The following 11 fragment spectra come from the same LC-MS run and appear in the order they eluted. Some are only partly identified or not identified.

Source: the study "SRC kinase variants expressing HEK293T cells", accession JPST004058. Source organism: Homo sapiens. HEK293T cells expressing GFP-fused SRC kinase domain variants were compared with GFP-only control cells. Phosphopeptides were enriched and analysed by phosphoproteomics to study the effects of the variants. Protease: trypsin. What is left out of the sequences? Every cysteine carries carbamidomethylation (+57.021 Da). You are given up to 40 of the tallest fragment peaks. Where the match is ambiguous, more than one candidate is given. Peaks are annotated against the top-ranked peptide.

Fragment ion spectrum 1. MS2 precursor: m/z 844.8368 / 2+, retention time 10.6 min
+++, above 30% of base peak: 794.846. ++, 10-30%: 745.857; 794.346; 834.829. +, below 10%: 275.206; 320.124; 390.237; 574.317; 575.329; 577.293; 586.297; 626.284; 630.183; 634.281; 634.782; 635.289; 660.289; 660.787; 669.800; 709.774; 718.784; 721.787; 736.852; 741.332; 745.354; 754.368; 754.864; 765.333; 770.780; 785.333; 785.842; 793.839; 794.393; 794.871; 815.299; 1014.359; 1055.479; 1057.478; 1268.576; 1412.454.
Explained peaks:
m/z 275.206: y2 +KK
Candidates, best first:
* S[+79.9663]RSESETS[+79.9663]TM[+15.9949]AAKK [10%]
* S[+79.9663]RSESETST[+79.9663]M[+15.9949]AAKK [5%]
* SRS[+79.9663]ESETS[+79.9663]TM[+15.9949]AAKK [5%]
* SRSES[+79.9663]ETS[+79.9663]TM[+15.9949]AAKK [5%]
* other [75%]

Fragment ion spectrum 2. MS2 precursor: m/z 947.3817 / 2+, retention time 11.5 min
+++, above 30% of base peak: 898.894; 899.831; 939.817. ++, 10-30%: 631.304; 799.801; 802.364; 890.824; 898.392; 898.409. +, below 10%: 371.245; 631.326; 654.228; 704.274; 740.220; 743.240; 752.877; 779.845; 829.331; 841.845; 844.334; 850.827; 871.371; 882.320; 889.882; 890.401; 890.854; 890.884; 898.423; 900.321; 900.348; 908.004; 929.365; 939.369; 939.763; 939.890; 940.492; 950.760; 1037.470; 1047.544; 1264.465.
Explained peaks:
m/z 631.304: y6
m/z 1037.470: y10-H3PO4
m/z 898.392: precursor-H3PO4²⁺
m/z 898.894: precursor-H3PO4²⁺ M+1
Candidates, best first:
* SNSQENVEAS[+79.9663]HPSQDGK [30%]
* S[+79.9663]NSQENVEASHPSQDGK [20%]
* SNS[+79.9663]QENVEASHPSQDGK [5%]
* other [45%]

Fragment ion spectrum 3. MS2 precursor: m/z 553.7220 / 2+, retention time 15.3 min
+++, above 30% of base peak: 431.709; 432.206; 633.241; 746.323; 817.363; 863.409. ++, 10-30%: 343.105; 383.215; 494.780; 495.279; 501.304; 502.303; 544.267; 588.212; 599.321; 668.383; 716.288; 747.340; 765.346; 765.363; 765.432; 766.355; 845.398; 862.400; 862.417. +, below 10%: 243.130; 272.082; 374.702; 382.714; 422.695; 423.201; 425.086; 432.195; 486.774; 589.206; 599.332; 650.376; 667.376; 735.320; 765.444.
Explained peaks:
m/z 633.241: y4
m/z 746.323: y5 +I
m/z 817.363: y6 +A
m/z 343.105: b3-H2O
Candidates, best first:
* ECAIY[+79.9663]TNR [90%]
PTMs: phosphorylation on Y5; Intensity explained: 26%; From protein: Sperm-associated antigen 1 (SPAG1, Q07617)

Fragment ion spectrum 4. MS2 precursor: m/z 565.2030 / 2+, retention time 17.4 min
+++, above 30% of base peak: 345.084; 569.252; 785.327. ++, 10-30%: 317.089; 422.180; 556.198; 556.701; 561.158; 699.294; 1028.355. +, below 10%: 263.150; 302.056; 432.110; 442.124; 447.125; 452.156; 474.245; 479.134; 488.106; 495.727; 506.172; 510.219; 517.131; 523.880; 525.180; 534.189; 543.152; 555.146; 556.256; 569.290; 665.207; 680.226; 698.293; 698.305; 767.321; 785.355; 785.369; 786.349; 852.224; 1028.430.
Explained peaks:
m/z 422.180: y3 +CSR
m/z 569.252: y4 +F
m/z 698.293: y5 +E
m/z 785.327: y6 +S
m/z 1028.355: y7 +Y[+79.9663]
m/z 345.084: b2 +TY[+79.9663]
m/z 432.110: b3 +S
m/z 561.158: b4 +E
m/z 767.321: y6-H2O
m/z 506.172: y7-NH3²⁺
m/z 543.152: b4-H2O
m/z 317.089: a2
m/z 556.198: precursor-H2O²⁺
m/z 556.701: precursor-H2O²⁺ M+1
Candidates, best first:
* TY[+79.9663]SEFCSR [99%]
PTMs: phosphorylation on Y2; Intensity explained: 74%; From protein: Rho guanine nucleotide exchange factor 2 (ARHGEF2, Q92974)

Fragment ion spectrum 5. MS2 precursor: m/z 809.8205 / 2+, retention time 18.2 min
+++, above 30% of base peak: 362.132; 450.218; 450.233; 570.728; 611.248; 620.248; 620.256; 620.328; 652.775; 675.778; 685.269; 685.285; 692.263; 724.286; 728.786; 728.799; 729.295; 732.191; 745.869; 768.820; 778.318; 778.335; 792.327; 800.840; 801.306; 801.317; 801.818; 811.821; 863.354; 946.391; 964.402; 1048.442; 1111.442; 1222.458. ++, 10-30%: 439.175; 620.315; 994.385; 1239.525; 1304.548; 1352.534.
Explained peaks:
m/z 450.218: y4
m/z 620.328: y6 +GI
m/z 863.354: y7 +Y[+79.9663]
m/z 964.402: y8 +T
m/z 1111.442: y9 +M[+15.9949]
m/z 620.248: y10²⁺ +Q
m/z 946.391: y8-H2O
m/z 1222.458: y10-NH3
m/z 611.248: y10-H2O²⁺
m/z 1304.548: y11-CH4SO
m/z 675.778: y11-H2O²⁺
m/z 362.132: b3-H2O
m/z 801.306: precursor-NH3²⁺
Candidates, best first:
* YSEQM[+15.9949]TY[+79.9663]GISSEK [99%]
PTMs: oxidation on M5 and phosphorylation on Y7; Intensity explained: 38%; From protein: Inhibitor of nuclear factor kappa-B kinase subunit alpha (CHUK, O15111)

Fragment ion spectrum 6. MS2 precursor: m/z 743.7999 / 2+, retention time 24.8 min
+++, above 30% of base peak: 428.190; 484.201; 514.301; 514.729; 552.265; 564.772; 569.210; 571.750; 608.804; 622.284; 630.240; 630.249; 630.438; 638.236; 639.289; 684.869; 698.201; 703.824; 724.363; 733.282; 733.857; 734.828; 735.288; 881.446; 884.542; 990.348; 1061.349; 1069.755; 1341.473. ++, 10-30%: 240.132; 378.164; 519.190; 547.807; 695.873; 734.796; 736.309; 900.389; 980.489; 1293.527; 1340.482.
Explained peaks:
m/z 552.265: y4
m/z 639.289: y5 +S
m/z 564.772: y9²⁺
m/z 622.284: y10²⁺ +D
m/z 1340.482: b10
m/z 734.796: precursor-H2O²⁺
m/z 735.288: precursor-NH3²⁺
Candidates, best first:
* Y[+79.9663]DGFRESEFEK [95%]
* YDGFRES[+79.9663]EFEK [5%]
PTMs: phosphorylation on Y1; Intensity explained: 22%; From protein: FACT complex subunit SSRP1 (SSRP1, Q08945)

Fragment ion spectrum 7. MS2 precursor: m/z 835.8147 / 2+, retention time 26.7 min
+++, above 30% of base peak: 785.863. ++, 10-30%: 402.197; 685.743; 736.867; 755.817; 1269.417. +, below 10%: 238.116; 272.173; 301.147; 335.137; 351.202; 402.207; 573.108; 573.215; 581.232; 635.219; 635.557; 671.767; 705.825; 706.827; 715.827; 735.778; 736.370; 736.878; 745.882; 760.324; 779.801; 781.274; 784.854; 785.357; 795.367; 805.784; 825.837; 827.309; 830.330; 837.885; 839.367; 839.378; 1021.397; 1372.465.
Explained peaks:
m/z 1269.417: y9
m/z 635.219: y9²⁺
m/z 685.743: y10²⁺ +T
m/z 301.147: b3 +NSV
m/z 402.197: b4 +T
m/z 1021.397: b9
m/z 827.309: precursor-NH3²⁺
Candidates, best first:
* NSVTPDM[+15.9949]MEEMY[+79.9663]K [40%]
* NSVTPDMM[+15.9949]EEMY[+79.9663]K [35%]
* NSVTPDMMEEM[+15.9949]Y[+79.9663]K [10%]
From protein: Large ribosomal subunit protein uL18 (RPL5, P46777)

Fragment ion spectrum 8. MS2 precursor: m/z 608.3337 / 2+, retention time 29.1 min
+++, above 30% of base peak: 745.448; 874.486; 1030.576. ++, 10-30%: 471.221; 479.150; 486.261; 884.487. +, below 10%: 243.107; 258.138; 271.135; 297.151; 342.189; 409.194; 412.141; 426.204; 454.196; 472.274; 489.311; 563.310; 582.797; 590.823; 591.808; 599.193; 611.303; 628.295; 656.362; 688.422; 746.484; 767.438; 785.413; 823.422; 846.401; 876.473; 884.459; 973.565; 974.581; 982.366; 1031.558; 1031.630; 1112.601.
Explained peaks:
m/z 688.422: y6
m/z 745.448: y7 +G
m/z 874.486: y8 +E
m/z 973.565: y9 +V
m/z 1030.576: y10 +G
m/z 243.107: b3 +NAG
m/z 471.221: b5 +VE
m/z 454.196: b5-NH3
m/z 823.422: b9-H2O
Candidates, best first:
* NAGVEGSLIVEK [90%]
PTMs: none; Intensity explained: 54%; From protein: 60 kDa heat shock protein, mitochondrial (HSPD1, P10809)

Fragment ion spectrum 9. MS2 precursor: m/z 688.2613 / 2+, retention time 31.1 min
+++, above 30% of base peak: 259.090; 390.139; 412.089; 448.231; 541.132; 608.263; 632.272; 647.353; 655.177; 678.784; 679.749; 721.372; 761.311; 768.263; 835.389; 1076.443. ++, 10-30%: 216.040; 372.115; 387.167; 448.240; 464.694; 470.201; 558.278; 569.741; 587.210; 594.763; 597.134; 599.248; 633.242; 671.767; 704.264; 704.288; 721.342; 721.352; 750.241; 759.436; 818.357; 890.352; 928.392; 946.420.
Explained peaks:
m/z 448.231: y3 +CLR
m/z 608.263: y4 +C
m/z 721.352: y5 +L
m/z 835.389: y6 +N
m/z 412.089: b3 +[-17.0265]-QGY[+79.9663]
m/z 541.132: b4 +E
m/z 655.177: b5 +N
m/z 768.263: b6 +L
m/z 818.357: y6-NH3
m/z 946.420: y7-H2O
m/z 750.241: b6-H2O
m/z 679.749: precursor-NH3²⁺
m/z 216.040: Y(ph) immonium
Candidates, best first:
* [-17.0265]-QGY[+79.9663]ENLCCLR [99%]
PTMs: cyclisation to pyroglutamate on the N-terminus and phosphorylation on Y3; Intensity explained: 46%; From protein: Protein BUD31 homolog (BUD31, P41223)

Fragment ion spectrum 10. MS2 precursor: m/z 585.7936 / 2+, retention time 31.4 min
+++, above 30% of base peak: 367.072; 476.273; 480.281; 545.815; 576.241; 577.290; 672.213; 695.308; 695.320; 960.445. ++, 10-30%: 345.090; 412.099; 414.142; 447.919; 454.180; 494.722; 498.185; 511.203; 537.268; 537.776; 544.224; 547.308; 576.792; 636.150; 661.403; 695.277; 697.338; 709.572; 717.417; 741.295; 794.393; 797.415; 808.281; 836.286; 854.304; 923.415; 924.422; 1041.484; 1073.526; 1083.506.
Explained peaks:
m/z 476.273: y4
m/z 547.308: y5 +A
m/z 717.417: y7 +GL
m/z 960.445: y8 +Y[+79.9663]
m/z 1073.526: y9 +I
m/z 537.268: y9²⁺
m/z 454.180: b3 +PIY[+79.9663]
m/z 511.203: b4 +G
m/z 695.320: b6 +LA
m/z 794.393: b7 +V
m/z 923.415: b8 +E
m/z 576.792: precursor-H2O²⁺
m/z 577.290: precursor-NH3²⁺
m/z 414.142: int. IY[+79.9663]G
Candidates, best first:
* PIY[+79.9663]GLAVETK [90%]
PTMs: phosphorylation on Y3; Intensity explained: 40%

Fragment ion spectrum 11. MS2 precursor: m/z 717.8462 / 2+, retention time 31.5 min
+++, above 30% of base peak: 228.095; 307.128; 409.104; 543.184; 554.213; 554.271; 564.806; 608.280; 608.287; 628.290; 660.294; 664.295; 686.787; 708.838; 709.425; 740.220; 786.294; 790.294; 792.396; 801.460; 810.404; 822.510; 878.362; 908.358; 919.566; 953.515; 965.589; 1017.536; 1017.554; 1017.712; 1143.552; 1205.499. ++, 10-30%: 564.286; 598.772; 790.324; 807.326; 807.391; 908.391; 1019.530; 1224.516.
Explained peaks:
m/z 807.391: y7
m/z 1017.536: y9 +PL
m/z 628.290: b6
m/z 908.391: b8 +T[+79.9663]V
m/z 709.425: y7-H3PO4
m/z 822.510: y8-H3PO4
m/z 919.566: y9-H3PO4
m/z 564.286: y10-H2O²⁺
m/z 810.404: b8-H3PO4
m/z 708.838: precursor-H2O²⁺
Candidates, best first:
* SSDQPLT[+79.9663]VPVSPK [55%]
* SSDQPLTVPVS[+79.9663]PK [30%]
From protein: Targeting protein for Xklp2 (TPX2, Q9ULW0)